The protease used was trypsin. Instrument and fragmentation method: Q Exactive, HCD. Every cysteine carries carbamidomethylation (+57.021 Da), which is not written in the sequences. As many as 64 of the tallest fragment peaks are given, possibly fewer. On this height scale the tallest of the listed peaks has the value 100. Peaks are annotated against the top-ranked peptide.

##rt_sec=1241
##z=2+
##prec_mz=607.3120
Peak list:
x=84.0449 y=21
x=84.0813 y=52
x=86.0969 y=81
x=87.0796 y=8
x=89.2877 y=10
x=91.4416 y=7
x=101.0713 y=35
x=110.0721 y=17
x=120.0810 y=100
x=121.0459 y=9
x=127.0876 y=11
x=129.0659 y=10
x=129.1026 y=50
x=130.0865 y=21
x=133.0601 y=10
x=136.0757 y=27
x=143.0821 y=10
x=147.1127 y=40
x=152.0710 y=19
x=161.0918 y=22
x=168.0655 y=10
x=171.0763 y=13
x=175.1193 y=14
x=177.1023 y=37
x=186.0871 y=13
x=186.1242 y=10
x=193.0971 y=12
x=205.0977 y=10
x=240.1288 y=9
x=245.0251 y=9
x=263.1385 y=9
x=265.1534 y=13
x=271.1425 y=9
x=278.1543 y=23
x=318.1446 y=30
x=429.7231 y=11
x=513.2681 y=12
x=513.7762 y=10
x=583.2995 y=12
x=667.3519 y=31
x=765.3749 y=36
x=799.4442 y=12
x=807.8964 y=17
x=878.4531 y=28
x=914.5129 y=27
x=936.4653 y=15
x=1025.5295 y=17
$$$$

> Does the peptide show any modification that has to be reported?
The answer is no.

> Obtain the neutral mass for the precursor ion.
Neutral mass = 2 × (m/z − 1.00728) = 1212.609 Da.

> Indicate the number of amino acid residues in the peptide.
10 residues long.

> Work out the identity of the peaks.
147.1127 = y1 +K, 278.1543 = y2 +M, 765.3749 = y6, 878.4531 = y7 +L, 1025.5295 = y8 +F, 513.2681 = y8 2+, 936.4653 = b8, 129.1026 = y1-H2O, 130.0865 = y1-NH3, 171.0763 = b2-H2O, 318.1446 = b3-H2O, 161.0918 = a2, 84.0449 = E-H2O immonium, 84.0813 = K-NH3 immonium, 86.0969 = L/I immonium, 120.0810 = F immonium

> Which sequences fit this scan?
TSFLTKEEMK (0.99)

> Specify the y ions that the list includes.
y1, y2, y6, y7 and y8.

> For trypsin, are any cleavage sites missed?
No cut occurred after K6, so the count is 1.

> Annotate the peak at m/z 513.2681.
At m/z 513.2681 the ion is y8 2+, which denotes the last 8 residues (FLTKEEMK), charge 2+.

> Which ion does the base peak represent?
m/z 120.0810 represents F immonium, namely the immonium ion of phenylalanine.